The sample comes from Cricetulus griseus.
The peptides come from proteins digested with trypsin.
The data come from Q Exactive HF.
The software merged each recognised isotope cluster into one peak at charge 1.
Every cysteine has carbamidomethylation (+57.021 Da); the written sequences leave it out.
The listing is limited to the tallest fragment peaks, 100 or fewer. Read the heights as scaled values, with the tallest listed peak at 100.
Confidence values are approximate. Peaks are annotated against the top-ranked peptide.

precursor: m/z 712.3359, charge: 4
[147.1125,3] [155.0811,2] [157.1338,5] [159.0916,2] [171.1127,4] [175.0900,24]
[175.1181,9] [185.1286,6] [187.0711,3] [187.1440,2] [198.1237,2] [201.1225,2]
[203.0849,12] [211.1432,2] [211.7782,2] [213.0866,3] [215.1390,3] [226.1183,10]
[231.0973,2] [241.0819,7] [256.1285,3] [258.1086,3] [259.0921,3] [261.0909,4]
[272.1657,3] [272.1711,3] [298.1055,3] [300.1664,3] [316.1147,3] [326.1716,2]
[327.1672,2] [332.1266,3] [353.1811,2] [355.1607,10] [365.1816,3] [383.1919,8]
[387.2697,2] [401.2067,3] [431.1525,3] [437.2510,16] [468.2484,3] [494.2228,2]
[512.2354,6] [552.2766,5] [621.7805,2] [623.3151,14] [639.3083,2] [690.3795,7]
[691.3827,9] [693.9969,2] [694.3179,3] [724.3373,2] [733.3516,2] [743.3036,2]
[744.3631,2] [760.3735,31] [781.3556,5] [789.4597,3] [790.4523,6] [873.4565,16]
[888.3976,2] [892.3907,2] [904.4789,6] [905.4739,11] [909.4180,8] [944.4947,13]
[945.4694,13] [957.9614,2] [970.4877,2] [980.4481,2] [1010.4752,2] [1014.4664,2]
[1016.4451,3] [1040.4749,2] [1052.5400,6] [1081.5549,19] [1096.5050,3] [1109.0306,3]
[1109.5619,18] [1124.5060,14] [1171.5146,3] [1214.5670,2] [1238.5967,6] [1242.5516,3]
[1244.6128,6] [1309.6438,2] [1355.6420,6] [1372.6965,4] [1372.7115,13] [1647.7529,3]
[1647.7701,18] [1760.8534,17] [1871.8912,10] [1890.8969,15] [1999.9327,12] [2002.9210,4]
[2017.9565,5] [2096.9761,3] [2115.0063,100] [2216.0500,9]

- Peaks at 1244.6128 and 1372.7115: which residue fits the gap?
  They sit 128.0987 apart, and that matches lysine (K) (residue mass 128.0950).

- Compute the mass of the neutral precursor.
  2845.314 Da, calculated as (m/z − 1.00728) × 4.

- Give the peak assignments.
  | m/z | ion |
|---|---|
| 157.1338 | int. AI-CO |
| 171.1127 | int. GL |
| 175.0900 | a2 |
| 175.1181 | y1 |
| 185.1286 | int. AI |
| 187.0711 | int. EG |
| 187.1440 | int. LT-CO |
| 198.1237 | int. PQ-CO |
| 203.0849 | b2 |
| 215.1390 | int. LT |
| 226.1183 | int. PQ |
| 231.0973 | int. EE-CO |
| 241.0819 | int. EE-H2O |
| 258.1086 | int. QE |
| 259.0921 | int. EE |
| 261.0909 | int. ME |
| 298.1055 | int. EEG-H2O |
| 316.1147 | int. EEG |
| 327.1672 | int. TPQ |
| 332.1266 | b3 |
| 355.1607 | int. PQE |
| 437.2510 | y3 |
| 468.2484 | int. PQEI |
| 552.2766 | y4 |
| 623.3151 | y5 |
| 743.3036 | int. PQEICD |
| 760.3735 | y6 |
| 873.4565 | y7 |
| 944.4947 | y8 |
| 1081.5549 | y9 |
| 1244.6128 | y10 |
| 1372.7115 | y11 |
| 1647.7701 | y13 |
| 1760.8534 | y14 |
| 1871.8912 | y15-H2O |
| 1999.9327 | y16-H2O |
| 2017.9565 | y16 |
| 2115.0063 | y17 |
| 2216.0500 | y18 |

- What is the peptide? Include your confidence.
  AMEEGLTPQEICDKYHAIHADVYR (confident, 99%)